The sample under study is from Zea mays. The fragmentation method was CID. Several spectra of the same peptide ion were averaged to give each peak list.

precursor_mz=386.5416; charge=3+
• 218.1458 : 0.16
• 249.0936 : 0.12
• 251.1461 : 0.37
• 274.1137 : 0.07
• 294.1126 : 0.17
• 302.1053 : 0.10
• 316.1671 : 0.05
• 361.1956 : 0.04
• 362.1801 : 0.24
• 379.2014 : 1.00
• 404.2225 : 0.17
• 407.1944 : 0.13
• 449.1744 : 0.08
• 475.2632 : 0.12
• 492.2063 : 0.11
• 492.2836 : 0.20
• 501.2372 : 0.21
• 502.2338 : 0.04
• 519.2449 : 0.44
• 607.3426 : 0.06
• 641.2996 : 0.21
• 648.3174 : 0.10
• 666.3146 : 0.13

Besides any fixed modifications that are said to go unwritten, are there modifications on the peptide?
Modifications to report: none.

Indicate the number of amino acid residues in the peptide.
It contains 9 residues.

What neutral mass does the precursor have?
By the relation M = (m/z − 1.00728) × 3, M is 1156.603 Da.

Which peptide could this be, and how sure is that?
1. IHQIFDWAK	very strong, 99%

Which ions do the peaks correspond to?
218.15 = y2, 404.22 = y3, 519.24 = y4, 666.31 = y5, 251.15 = b2, 379.20 = b3, 492.28 = b4, 501.24 = y4-H2O, 361.20 = b3-H2O, 362.18 = b3-NH3, 475.26 = b4-NH3, 274.11 = DW-CO internal, 302.11 = DW internal, 449.17 = FDW internal, 502.23 = y4-H2O 13C

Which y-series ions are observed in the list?
y2, y3, y4 and y5.

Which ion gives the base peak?
m/z 379.2014 is assigned as b3, that is, the first 3 residues (IHQ), charge 1+.